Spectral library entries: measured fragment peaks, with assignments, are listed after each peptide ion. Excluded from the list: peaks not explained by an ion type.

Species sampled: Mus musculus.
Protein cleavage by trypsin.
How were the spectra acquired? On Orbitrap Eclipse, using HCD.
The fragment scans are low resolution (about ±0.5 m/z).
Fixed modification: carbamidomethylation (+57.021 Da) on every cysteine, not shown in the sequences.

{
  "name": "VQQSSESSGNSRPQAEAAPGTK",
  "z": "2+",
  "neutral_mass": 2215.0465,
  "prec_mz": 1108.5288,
  "mz": [211.1,228.2,230.1,248.1,339.2,356.1,402.3,473.4,544.2,673.3,744.3,844.0,969.6,994.9,1035.7,1058.9],
  "intensity": [8,5,4,10,4,6,100,17,17,4,15,10,8,12,9,11],
  "annotation": ["b2-NH3","b2","y2-H2O","y2","b3-NH3","b3","y4","y5","y6","y7","y8","y17++","y10","y20++","b21++","y21++"]
}
Confidence: 0.99

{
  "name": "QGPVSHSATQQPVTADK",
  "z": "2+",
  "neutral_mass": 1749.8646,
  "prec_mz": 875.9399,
  "mz": [333.1,434.2,589.3,630.3,675.3,747.3,758.3,848.5,867.3,976.4,987.6,1058.7,1059.6],
  "intensity": [8,13,3,19,2,2,3,3,100,4,4,4,2],
  "annotation": ["y3","y4","b6-NH3","y6","b7-H2O","b8-NH3","y7","b9-NH3","precursor-H2O++","b10-NH3","y9","y10","y10 isotope"]
}
Confidence: 0.99

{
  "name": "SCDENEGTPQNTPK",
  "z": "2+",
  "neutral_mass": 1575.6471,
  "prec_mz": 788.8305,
  "mz": [220.1,244.1,248.1,363.1,474.2,606.2,684.5,785.4,824.4,842.5,953.4,971.5,972.5],
  "intensity": [5,44,18,21,5,7,100,20,6,48,9,24,5],
  "annotation": ["a2","y2","b2","b3","b4-H2O","b5","y6","y7","y8-H2O","y8","y9-H2O","y9","y9 isotope"]
}
Confidence: 0.99

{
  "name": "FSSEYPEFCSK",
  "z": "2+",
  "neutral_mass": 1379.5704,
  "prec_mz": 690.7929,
  "mz": [207.1,217.2,234.1,235.0,304.1,394.3,433.2,451.3,465.6,541.4,670.3,681.8,767.3,768.3,930.4,1059.5],
  "intensity": [18,16,5,14,19,7,9,9,9,18,8,5,100,14,35,10],
  "annotation": ["a2","y2-NH3 or b2-H2O","y2","b2","b3-H2O","y3","b4-H2O","b4","y7++","y4","y5","precursor-H2O++","y6","y6 isotope","y7","y8"]
}
Confidence: 0.99

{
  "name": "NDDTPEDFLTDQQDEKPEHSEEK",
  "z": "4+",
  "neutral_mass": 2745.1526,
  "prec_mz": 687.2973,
  "mz": [230.1,272.2,446.3,669.5,678.6,733.7,768.2,787.2,799.8,850.3,855.5,907.2,934.4],
  "intensity": [24,86,15,50,33,25,100,11,35,38,32,40,15],
  "annotation": ["b2","b5++","b4","y11-H2O++","y11++","y12-H2O++ or y12-NH3++","y19+++","b7","y13++","y14++","y7","y15++","b8"]
}
Confidence: 0.99